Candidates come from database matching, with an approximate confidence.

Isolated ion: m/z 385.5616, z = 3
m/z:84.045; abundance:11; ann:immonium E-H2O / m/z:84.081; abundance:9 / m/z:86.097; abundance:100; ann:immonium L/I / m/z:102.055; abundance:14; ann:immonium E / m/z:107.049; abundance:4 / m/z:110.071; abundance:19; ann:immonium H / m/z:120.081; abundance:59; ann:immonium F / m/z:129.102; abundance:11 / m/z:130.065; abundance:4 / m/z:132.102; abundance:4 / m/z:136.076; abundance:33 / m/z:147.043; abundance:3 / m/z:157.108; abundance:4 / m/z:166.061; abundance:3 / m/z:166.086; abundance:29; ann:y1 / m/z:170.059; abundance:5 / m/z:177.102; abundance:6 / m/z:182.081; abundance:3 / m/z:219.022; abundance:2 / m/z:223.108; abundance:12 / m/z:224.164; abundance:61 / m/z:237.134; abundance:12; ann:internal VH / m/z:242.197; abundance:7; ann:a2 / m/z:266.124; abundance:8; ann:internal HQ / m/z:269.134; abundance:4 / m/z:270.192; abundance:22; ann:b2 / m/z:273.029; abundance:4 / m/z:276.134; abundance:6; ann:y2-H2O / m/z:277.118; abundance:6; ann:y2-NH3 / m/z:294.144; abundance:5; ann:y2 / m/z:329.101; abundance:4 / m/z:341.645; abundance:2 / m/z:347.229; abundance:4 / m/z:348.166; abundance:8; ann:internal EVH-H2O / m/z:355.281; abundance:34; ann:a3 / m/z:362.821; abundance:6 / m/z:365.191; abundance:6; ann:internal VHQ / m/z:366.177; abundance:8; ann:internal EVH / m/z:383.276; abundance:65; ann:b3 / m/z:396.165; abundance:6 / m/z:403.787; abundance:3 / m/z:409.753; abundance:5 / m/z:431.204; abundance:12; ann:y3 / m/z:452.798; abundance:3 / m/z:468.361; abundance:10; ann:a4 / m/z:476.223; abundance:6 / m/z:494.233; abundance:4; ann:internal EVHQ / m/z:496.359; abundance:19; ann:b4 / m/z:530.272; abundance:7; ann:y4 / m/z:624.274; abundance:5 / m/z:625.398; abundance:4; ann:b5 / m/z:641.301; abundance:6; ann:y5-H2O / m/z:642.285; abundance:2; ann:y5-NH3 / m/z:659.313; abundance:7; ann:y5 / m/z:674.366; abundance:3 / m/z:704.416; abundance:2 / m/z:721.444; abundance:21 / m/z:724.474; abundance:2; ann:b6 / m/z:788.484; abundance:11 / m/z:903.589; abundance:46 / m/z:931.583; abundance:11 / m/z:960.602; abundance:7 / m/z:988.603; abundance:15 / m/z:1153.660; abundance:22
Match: RLILEVHQF
Chance of being right: 0.99
Formula: C54H87N15O13
Calculated monoisotopic mass: 1153.6608 Da
Precursor mass error: +1.9 ppm
Share of listed intensity explained: 58%
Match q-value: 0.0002
Taxon: Homo sapiens
Precursor neutral mass: 1153.663 Da
Stretches of unproven order: R1-L2

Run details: Species sampled: Homo sapiens. Sample details: extract: MHC class I immunoprecipitated peptides. Protease treatment was omitted before the peptides were measured. Instrument | orbitrap.